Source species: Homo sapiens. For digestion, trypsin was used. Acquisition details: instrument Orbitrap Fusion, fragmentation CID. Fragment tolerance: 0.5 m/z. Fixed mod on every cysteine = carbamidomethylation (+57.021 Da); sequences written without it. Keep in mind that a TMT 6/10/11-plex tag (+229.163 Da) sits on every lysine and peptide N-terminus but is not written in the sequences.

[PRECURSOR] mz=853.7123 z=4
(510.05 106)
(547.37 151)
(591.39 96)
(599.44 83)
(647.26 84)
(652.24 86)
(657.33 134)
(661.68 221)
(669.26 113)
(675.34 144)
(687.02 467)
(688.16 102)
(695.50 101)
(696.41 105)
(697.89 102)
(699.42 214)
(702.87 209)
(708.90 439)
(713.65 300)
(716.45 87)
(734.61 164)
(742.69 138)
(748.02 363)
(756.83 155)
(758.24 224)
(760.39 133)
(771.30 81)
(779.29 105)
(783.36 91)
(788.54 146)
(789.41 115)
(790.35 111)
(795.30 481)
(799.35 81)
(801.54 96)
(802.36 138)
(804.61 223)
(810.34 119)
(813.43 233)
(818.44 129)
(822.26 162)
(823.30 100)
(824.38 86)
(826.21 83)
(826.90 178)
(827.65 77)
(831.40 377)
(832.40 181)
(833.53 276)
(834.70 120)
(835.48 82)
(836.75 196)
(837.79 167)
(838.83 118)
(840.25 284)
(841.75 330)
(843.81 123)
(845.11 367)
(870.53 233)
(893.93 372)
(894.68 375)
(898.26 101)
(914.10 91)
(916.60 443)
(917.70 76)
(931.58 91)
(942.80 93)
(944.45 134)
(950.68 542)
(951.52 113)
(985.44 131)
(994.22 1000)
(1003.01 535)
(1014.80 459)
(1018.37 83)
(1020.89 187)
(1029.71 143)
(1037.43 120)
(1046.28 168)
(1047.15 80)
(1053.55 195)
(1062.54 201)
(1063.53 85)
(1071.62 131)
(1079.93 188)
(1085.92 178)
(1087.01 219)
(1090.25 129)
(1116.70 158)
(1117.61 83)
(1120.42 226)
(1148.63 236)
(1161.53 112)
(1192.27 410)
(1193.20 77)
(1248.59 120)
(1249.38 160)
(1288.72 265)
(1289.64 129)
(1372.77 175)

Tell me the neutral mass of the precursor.
By the relation M = (m/z − 1.00728) × 4, M is 3410.820 Da.

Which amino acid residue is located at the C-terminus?
Arginine, R.

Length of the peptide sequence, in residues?
28 residues long.

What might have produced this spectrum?
GVTTSLQISGDHSINATQPSKPYAEPVR (prob. 0.99)

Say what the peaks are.
675.34 [b5]; 687.02 [y10 2+]; 708.90 [y17 3+]; 788.54 [b6]; 795.30 [y20 3+]; 813.43 [b14 2+ or y7-H2O]; 831.40 [y7]; 832.40 [y7 13C]; 870.53 [b15 2+]; 893.93 [y14 2+]; 916.60 [b7]; 917.70 [b7 13C]; 950.68 [y15 2+]; 994.22 [y16 2+]; 1014.80 [b25 3+]; 1020.89 [b18 2+]; 1029.71 [b8]; 1062.54 [y17 2+]; 1116.70 [b9]; 1117.61 [b9 13C]; 1120.42 [y18 2+]; 1148.63 [y19 2+]; 1192.27 [y20 2+]; 1248.59 [y21 2+]; 1288.72 [b11]; 1289.64 [b11 13C]; 1372.77 [y10]

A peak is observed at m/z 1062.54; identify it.
Ion: y17 2+. m/z: 1062.54. Corresponds to the last 17 residues (HSINATQPSKPYAEPVR), charge 2+.

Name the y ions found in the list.
y7, y10, y14, y15, y16, y17, y18, y19, y20 and y21.

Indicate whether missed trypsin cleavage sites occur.
None were missed.

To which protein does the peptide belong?
Rho GTPase-activating protein 29 (ARHGAP29, Q52LW3), residues 1106 to 1133.